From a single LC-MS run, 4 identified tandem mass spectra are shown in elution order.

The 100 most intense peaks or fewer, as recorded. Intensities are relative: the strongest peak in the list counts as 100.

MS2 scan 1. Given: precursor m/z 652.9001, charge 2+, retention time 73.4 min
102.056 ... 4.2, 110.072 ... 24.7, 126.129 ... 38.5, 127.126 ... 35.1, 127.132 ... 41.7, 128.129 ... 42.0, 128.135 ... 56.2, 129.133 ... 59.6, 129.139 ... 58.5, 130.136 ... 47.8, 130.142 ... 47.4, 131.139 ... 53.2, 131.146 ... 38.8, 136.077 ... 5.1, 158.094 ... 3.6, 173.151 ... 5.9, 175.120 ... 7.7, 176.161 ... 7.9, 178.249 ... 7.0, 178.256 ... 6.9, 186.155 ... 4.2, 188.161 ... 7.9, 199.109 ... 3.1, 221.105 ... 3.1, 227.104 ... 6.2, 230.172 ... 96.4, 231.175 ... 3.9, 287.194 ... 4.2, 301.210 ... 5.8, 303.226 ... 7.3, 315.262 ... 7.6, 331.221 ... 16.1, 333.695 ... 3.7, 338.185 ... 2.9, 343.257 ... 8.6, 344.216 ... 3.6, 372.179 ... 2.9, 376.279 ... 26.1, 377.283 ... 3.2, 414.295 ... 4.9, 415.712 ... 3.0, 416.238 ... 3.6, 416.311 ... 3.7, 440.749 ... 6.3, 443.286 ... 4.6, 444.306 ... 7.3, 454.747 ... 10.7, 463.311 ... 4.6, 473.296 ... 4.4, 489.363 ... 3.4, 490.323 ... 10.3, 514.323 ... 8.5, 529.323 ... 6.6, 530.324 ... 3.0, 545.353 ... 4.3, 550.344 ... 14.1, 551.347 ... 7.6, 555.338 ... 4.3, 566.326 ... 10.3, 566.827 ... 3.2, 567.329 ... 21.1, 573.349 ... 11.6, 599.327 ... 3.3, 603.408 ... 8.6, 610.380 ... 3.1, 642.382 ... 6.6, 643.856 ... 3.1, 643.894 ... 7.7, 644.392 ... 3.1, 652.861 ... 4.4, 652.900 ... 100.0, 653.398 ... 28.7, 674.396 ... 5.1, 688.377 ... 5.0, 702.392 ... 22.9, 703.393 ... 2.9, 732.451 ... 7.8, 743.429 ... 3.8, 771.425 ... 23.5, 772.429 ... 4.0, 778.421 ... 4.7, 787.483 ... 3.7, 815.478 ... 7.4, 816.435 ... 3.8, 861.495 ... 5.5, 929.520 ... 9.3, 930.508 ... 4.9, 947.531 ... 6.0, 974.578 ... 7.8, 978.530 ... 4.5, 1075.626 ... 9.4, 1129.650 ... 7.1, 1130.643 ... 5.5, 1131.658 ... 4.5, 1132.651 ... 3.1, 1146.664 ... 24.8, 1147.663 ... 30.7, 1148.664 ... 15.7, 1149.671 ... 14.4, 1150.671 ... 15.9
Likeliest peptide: [TMT6plex]-TLEEINK[TMT6plex] - very strong, 99%
Calculated monoisotopic mass: 1303.7753 Da
Protein: Major facilitator superfamily MFS_1 (Dhaf_1898, B8FQP9)
Order taken from the database: none
Marked peaks: 102.056 [imm. E] | 126.129 [reporter] | 127.126 [reporter] | 127.132 [reporter] | 128.129 [reporter] | 128.135 [reporter] | 129.133 [reporter] | 129.139 [reporter] | 130.136 [reporter] | 130.142 [reporter] | 131.139 [reporter] | 131.146 [reporter] | 230.172 [whole tag] | 231.175 [whole tag isotope] | 303.226 [a1] | 331.221 [b1] | 372.179 [internal LEE] | 376.279 [y1] | 377.283 [y1 isotope] | 416.311 [a2] | 444.306 [b2] | 473.296 [y2-NH3] | 490.323 [y2] | 545.353 [a3] | 555.338 [b3-H2O] | 573.349 [b3] | 603.408 [y3] | 643.894 [prec-H2O++] | 644.392 [prec-H2O++ isotope] | 652.900 [prec++] | 653.398 [prec++ isotope] | 674.396 [a4] | 702.392 [b4] | 703.393 [b4 isotope] | 732.451 [y4] | 787.483 [a5] | 815.478 [b5] | 861.495 [y5] | 929.520 [b6] | 974.578 [y6]

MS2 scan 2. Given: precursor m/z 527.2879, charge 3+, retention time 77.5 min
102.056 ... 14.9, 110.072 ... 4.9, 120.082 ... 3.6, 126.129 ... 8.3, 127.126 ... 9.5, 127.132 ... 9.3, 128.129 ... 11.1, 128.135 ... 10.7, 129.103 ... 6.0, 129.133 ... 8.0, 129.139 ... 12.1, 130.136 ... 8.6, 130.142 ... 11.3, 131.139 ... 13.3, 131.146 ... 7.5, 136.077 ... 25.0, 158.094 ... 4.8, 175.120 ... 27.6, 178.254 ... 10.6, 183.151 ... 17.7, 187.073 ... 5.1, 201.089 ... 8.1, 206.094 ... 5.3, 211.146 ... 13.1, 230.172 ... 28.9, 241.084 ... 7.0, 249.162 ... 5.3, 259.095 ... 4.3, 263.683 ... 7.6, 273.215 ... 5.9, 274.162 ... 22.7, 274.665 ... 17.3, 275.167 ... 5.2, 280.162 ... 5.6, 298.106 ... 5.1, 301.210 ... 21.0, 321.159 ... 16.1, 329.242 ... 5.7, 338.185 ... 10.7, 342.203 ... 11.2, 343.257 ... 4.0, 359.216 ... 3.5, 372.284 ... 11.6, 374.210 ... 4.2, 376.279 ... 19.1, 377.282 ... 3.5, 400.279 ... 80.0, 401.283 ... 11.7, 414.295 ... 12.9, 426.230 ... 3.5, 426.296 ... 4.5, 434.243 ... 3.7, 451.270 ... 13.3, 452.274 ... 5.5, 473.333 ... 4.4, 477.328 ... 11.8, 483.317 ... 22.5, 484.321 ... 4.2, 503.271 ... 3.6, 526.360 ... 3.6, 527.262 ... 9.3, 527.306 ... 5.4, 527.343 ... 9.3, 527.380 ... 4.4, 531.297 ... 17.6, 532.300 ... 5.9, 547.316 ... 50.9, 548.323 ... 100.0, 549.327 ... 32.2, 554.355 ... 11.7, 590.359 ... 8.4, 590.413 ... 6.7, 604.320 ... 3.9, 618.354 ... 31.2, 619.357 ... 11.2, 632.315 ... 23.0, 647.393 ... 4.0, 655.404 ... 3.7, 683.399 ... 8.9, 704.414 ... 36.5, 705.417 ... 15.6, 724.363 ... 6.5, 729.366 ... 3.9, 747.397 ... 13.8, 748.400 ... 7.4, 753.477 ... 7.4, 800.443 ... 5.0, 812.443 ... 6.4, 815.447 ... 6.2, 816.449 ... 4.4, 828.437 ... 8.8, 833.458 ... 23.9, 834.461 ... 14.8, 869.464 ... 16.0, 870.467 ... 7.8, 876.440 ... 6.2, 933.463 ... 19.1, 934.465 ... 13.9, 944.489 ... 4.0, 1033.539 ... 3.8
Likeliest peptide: [TMT6plex]-AVM[Oxidation]AEEGVPLYR - very strong, 99%
Calculated monoisotopic mass: 1578.8279 Da
Protein: Uncharacterized protein (Dhaf_2945, B8FYP5)
Order taken from the database: none
Marked peaks: 102.056 [imm. E] | 126.129 [reporter] | 127.126 [reporter] | 127.132 [reporter] | 128.129 [reporter] | 128.135 [reporter] | 129.133 [reporter] | 129.139 [reporter] | 130.136 [reporter] | 130.142 [reporter] | 131.139 [reporter] | 131.146 [reporter] | 136.077 [imm. Y] | 158.094 [y1-NH3] | 175.120 [y1] | 183.151 [internal PL-CO] | 187.073 [internal EG] | 201.089 [internal AE] | 211.146 [internal PL] | 230.172 [whole tag] | 241.084 [internal EE-H2O] | 259.095 [internal EE] | 273.215 [a1] | 301.210 [b1] | 321.159 [y2-NH3] | 338.185 [y2] | 372.284 [a2] | 374.210 [internal PLY] | 400.279 [b2] | 401.283 [b2 isotope] | 434.243 [y3-NH3] | 451.270 [y3] | 452.274 [y3 isotope] | 483.317 [b3-CH4SO] | 484.321 [b3-CH4SO isotope] | 531.297 [y4-NH3] | 532.300 [y4-NH3 isotope] | 547.316 [b3] | 548.323 [y4] | 549.327 [y4 isotope] | 554.355 [b4-CH4SO] | 590.359 [a4] | 618.354 [b4] | 619.357 [b4 isotope] | 647.393 [y5] | 683.399 [b5-CH4SO] | 704.414 [y6] | 705.417 [y6 isotope] | 747.397 [b5] | 748.400 [b5 isotope] | 812.443 [b6-CH4SO] | 815.447 [y7-H2O] | 816.449 [y7-H2O isotope] | 833.458 [y7] | 834.461 [y7 isotope] | 869.464 [b7-CH4SO] | 870.467 [b7-CH4SO isotope] | 876.440 [b6] | 933.463 [b7] | 934.465 [b7 isotope] | 944.489 [y8-H2O] | 1033.539 [y9]

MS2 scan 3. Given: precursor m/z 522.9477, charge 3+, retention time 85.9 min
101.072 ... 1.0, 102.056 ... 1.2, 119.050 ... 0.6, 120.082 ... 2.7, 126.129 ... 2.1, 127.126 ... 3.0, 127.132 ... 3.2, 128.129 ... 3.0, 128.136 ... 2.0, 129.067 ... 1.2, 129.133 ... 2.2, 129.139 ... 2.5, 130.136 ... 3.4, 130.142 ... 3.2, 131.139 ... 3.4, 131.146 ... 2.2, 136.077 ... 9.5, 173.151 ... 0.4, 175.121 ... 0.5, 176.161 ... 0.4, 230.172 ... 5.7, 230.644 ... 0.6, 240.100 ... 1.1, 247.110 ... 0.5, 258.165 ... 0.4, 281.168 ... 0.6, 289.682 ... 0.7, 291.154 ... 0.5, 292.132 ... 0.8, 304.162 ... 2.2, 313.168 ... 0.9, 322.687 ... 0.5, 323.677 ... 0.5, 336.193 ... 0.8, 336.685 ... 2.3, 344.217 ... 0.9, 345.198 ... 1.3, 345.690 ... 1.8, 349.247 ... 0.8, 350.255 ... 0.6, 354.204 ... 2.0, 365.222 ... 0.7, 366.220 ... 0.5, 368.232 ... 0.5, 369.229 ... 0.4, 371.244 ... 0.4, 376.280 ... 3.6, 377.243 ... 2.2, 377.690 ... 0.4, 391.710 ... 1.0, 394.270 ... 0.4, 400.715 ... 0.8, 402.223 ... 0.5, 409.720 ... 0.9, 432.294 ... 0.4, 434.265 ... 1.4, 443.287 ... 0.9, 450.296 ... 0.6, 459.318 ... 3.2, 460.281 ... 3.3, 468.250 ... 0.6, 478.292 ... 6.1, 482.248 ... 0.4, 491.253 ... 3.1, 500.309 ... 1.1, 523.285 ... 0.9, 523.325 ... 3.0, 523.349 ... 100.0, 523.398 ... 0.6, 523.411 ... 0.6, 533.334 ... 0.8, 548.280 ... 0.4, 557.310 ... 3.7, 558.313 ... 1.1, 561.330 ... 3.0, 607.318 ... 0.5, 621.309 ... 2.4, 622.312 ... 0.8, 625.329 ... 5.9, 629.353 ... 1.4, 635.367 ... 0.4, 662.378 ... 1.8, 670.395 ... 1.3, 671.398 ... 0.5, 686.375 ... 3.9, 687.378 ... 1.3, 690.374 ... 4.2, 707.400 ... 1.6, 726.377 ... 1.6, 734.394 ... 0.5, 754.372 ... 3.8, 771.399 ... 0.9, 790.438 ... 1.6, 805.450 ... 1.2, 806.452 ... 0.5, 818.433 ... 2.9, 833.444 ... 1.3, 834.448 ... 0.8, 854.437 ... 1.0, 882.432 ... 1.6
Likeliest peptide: [TMT6plex]-NVGEGFIGEM[Oxidation]LR - strong, 90%
Calculated monoisotopic mass: 1565.8075 Da
Protein: Putative transcriptional regulator, GntR family (Dhaf_3288, B8G2F6)
Order taken from the database: G8-L11
Marked peaks: 102.056 [imm. E] | 120.082 [imm. F] | 126.129 [reporter] | 127.126 [reporter] | 127.132 [reporter] | 128.129 [reporter] | 128.136 [reporter] | 129.133 [reporter] | 129.139 [reporter] | 130.136 [reporter] | 130.142 [reporter] | 131.139 [reporter] | 131.146 [reporter] | 175.121 [y1] | 230.172 [whole tag] | 344.217 [b1] | 371.244 [y3-CH4SO] | 443.287 [b2] | 500.309 [b3] | 557.310 [y5-CH4SO] | 558.313 [y5-CH4SO isotope] | 621.309 [y5] | 622.312 [y5 isotope] | 629.353 [b4] | 670.395 [y6-CH4SO] | 671.398 [y6-CH4SO isotope] | 686.375 [b5] | 687.378 [b5 isotope] | 734.394 [y6] | 805.450 [a6] | 806.452 [a6 isotope] | 833.444 [b6] | 834.448 [b6 isotope]

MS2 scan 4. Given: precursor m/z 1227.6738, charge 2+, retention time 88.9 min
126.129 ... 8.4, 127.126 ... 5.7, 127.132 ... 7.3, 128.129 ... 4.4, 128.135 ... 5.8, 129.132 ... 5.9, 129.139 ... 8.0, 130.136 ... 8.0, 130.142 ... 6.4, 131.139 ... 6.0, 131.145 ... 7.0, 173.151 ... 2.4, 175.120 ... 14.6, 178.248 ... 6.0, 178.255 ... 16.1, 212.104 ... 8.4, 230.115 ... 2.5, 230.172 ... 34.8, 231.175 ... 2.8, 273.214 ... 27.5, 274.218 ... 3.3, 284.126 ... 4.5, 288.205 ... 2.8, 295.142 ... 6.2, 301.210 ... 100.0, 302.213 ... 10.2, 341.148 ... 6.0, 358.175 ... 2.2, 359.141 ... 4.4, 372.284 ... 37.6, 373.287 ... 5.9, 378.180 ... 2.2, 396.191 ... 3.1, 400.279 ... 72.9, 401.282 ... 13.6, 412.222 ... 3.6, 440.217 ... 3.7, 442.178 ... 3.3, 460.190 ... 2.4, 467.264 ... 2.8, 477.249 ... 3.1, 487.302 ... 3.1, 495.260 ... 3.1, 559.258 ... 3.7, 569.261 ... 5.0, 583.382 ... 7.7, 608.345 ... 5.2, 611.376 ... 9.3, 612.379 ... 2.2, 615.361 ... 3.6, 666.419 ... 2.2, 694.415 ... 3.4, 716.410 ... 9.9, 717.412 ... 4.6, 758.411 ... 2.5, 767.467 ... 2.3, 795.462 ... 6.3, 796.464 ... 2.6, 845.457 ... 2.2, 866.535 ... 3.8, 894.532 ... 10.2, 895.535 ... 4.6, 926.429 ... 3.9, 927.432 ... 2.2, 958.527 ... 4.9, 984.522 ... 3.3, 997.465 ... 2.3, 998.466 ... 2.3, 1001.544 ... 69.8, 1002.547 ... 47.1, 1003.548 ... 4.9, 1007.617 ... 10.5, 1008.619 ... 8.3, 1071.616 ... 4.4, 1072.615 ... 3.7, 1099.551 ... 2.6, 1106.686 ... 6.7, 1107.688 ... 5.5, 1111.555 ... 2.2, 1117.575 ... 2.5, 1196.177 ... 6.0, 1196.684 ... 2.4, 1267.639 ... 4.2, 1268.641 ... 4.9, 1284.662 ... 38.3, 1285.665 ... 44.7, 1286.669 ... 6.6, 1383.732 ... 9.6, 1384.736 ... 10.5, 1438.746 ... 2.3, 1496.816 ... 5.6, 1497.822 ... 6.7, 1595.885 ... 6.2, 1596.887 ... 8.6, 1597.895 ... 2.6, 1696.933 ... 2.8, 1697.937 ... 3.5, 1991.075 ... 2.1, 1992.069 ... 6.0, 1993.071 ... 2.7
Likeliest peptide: [TMT6plex]-AVPNM[Oxidation]TVLVPADGVETQQAIR - very strong, 99%
Calculated monoisotopic mass: 2453.3151 Da
Protein: Transketolase central region (Dhaf_4744, B8FYY7)
Order taken from the database: P3-N4, P10-D12, G13-V14, Q18-A19
Marked peaks: 126.129 [reporter] | 127.126 [reporter] | 127.132 [reporter] | 128.129 [reporter] | 128.135 [reporter] | 129.132 [reporter] | 129.139 [reporter] | 130.136 [reporter] | 130.142 [reporter] | 131.139 [reporter] | 131.145 [reporter] | 175.120 [y1] | 212.104 [internal PN] | 230.115 [internal TQ] | 230.172 [whole tag] | 231.175 [whole tag isotope] | 273.214 [a1] | 274.218 [a1 isotope] | 284.126 [internal PAD] | 288.205 [y2] | 301.210 [b1] | 302.213 [b1 isotope] | 341.148 [internal PADG] | 358.175 [internal TQQ] | 359.141 [internal PNM[Oxidation]] | 372.284 [a2] | 373.287 [a2 isotope] | 400.279 [b2] | 401.282 [b2 isotope] | 440.217 [internal PADGV] | 460.190 [internal PNM[Oxidation]T] | 487.302 [y4] | 559.258 [internal PNM[Oxidation]TV] | 569.261 [internal PADGVE] | 583.382 [a4] | 611.376 [b4] | 612.379 [b4 isotope] | 615.361 [y5] | 694.415 [b5-CH4SO] | 716.410 [y6] | 717.412 [y6 isotope] | 758.411 [b5] | 795.462 [b6-CH4SO] | 796.464 [b6-CH4SO isotope] | 845.457 [y7] | 894.532 [b7-CH4SO] | 895.535 [b7-CH4SO isotope] | 958.527 [b7] | 984.522 [y9-NH3] | 1001.544 [y9] | 1002.547 [y9 isotope] | 1003.548 [y9 2nd isotope] | 1007.617 [b8-CH4SO] | 1008.619 [b8-CH4SO isotope] | 1071.616 [b8] | 1072.615 [b8 isotope] | 1099.551 [y10-NH3] | 1106.686 [b9-CH4SO] | 1107.688 [b9-CH4SO isotope] | 1267.639 [y12-NH3] | 1268.641 [y12-NH3 isotope] | 1284.662 [y12] | 1285.665 [y12 isotope] | 1286.669 [y12 2nd isotope] | 1383.732 [y13] | 1384.736 [y13 isotope] | 1496.816 [y14] | 1497.822 [y14 isotope] | 1595.885 [y15] | 1596.887 [y15 isotope] | 1597.895 [y15 2nd isotope] | 1696.933 [y16] | 1697.937 [y16 isotope] | 1991.075 [y19-CH4SO]

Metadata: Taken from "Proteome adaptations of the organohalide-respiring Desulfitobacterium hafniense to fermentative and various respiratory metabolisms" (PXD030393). The material is from Desulfitobacterium hafniense DCB-2. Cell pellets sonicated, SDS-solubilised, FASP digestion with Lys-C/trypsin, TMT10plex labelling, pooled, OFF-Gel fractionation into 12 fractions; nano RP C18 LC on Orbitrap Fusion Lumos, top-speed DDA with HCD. Sample conditions: strain: DCB-2; material: cells; extract: OFF-Gel peptide fraction; fraction: 02. Cleaved with trypsin. Instrument = Orbitrap Fusion Lumos; fragmentation = HCD.